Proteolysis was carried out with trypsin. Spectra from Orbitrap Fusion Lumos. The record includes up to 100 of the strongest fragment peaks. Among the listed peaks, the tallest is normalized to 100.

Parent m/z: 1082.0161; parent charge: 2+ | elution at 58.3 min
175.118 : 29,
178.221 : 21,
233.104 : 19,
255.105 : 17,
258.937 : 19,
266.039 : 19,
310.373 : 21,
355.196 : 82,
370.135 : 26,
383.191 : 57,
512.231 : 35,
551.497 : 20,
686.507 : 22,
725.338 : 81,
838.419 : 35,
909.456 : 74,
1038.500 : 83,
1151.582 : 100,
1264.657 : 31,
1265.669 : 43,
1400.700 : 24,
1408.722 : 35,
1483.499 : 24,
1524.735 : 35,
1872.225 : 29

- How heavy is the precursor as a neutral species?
  Mass (neutral) 2162.018 Da, computed as (m/z − 1.00728) × 2.

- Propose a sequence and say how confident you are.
  (pyro)-QSAIEQDGSIIEALSNAMFR
Conf.: 99%
Runners-up: none

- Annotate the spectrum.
  175.12: y1
725.34: y6
838.42: y7
909.46: y8
1038.50: y9
1151.58: y10
1264.66: y11
1408.72: y13
383.19: b4
512.23: b5
355.20: a4
1265.67: y11 isotope